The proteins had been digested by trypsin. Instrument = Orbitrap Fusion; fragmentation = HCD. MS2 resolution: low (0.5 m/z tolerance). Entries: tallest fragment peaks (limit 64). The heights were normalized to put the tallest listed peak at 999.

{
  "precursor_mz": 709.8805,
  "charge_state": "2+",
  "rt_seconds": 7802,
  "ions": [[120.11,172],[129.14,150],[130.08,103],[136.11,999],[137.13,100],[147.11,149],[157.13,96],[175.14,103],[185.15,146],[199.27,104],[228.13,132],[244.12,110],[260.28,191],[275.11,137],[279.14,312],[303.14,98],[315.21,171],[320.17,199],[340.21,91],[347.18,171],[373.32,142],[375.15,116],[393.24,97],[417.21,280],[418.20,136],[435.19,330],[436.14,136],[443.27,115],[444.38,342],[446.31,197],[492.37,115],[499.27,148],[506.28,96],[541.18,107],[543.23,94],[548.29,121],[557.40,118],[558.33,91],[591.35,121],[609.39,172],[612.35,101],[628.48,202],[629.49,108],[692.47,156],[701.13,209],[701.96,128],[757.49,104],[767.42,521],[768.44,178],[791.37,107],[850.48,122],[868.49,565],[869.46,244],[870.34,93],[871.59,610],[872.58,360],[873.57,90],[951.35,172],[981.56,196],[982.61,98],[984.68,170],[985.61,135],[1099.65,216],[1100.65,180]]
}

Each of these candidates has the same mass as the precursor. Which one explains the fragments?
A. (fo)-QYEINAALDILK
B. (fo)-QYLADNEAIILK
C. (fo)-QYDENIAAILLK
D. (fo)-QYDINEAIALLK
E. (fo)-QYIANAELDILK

The answer is (fo)-QYDINEAIALLK, option D. b and y ion matches: 6 for A, 7 for B, 13 for C, 18 for D and 6 for E.

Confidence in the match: 85%
Explained peaks: 129.14: a1+ or y1-H2O+ | 136.11: immonium Y | 147.11: y1+ | 157.13: b1+ | 260.28: y2+ | 303.14: b2-NH3+ | 320.17: b2+ | 373.32: y3+ | 417.21: b3-H2O+ | 435.19: b3+ | 444.38: y4+ | 548.29: b4+ | 557.40: y5+ | 628.48: y6+ | 629.49: y6+ 13C | 701.13: prec-H2O++ | 757.49: y7+ | 791.37: b6+ | 871.59: y8+ | 872.58: y8+ 13C | 984.68: y9+ | 985.61: y9+ 13C | 1099.65: y10+ | 1100.65: y10+ 13C